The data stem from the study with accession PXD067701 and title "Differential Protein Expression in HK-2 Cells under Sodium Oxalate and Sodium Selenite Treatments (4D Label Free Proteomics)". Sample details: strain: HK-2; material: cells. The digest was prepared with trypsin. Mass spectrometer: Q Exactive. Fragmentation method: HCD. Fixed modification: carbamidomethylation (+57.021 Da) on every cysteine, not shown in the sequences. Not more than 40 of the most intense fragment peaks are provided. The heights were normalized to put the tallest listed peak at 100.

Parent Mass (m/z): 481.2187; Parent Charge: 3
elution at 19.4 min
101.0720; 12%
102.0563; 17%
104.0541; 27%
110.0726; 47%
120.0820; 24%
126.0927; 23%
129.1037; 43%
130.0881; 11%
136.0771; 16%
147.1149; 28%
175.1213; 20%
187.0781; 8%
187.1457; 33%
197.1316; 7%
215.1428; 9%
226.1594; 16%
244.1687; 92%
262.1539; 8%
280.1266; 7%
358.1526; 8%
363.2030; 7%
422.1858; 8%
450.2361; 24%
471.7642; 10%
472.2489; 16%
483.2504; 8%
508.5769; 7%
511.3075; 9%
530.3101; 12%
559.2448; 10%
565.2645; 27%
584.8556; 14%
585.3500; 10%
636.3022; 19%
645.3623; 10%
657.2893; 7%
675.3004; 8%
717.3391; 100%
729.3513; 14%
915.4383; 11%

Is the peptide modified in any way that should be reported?
No modifications to list.

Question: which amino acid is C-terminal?
It is arginine (R).

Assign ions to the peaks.
ion	m/z
imm M	104.0541
imm H	110.0726
imm Y	136.0771
y1	175.1213
y2	262.1539
b3	358.1526
y3	363.2030
y4	450.2361
y5	565.2645
y6	636.3022
b6-H2O	657.2893
b6	675.3004

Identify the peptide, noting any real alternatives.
{"GYHVSMMADSTSR": 0.99}